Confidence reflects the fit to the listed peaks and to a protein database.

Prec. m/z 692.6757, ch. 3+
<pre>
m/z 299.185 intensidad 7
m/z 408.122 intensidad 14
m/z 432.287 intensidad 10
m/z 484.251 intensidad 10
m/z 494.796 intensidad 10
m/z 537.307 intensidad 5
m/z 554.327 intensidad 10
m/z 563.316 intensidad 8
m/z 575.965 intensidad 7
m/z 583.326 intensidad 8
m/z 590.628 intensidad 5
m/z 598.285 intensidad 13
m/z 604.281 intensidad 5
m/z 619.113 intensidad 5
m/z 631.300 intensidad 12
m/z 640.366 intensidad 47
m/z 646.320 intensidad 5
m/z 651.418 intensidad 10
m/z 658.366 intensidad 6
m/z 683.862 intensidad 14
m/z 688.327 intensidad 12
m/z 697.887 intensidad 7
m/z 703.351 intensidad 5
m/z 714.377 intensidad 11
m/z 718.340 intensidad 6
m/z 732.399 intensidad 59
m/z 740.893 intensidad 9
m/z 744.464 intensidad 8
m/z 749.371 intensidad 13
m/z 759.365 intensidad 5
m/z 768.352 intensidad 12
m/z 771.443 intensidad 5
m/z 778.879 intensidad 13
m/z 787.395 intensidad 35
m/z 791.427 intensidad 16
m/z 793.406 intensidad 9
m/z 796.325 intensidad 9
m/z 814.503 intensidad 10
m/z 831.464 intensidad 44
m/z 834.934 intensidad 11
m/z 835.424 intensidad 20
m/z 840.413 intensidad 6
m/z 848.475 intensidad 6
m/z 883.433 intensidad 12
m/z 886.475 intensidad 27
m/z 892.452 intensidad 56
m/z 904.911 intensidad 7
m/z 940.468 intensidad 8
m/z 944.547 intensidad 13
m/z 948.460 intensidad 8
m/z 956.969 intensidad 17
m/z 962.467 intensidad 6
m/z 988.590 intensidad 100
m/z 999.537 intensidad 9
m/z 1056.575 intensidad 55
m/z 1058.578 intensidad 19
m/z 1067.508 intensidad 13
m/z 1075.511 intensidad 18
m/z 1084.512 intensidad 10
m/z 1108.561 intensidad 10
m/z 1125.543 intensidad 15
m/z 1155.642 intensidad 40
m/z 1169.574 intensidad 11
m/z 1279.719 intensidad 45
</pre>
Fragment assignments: {"y4": 432.287, "y10++": 494.796, "y11-H2O++": 554.327, "y11++": 563.316, "y12-NH3++": 583.326, "y13++": 640.366, "y15-NH3++": 732.399, "y15++": 740.893, "y8": 744.464, "y16++": 791.427, "y17++": 834.934, "y18-H2O++": 883.433, "y18++": 892.452, "y19-NH3++": 948.460, "y19++": 956.969, "y10": 988.590, "y13": 1279.719}
Candidates, best first:
1. YEDSTSNPGHPFAAGITLAK | confident, 99%
Modified residues: none
Chemical formula: C92H138N24O31
Mass error: +4.5 ppm
Share of listed intensity explained: 42%
Cleavages seen: 10 of 19
Probable co-eluting peptide: TQVGLVVESAEPR (2+), giving y6 688.327, y7 787.395, y10 1056.575, y11 1155.642

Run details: The sample material stems from Arabidopsis thaliana. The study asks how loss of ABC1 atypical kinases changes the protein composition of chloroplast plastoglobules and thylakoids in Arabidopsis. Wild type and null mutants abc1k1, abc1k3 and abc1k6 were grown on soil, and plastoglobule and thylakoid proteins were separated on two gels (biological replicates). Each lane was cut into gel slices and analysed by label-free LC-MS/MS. Recorded for this sample: strain: Col-0; time: 2.5 weeks growth; medium: soil, 16 hour photoperiod. Digestion protease: trypsin. Tandem mass spectra were obtained on Q Exactive.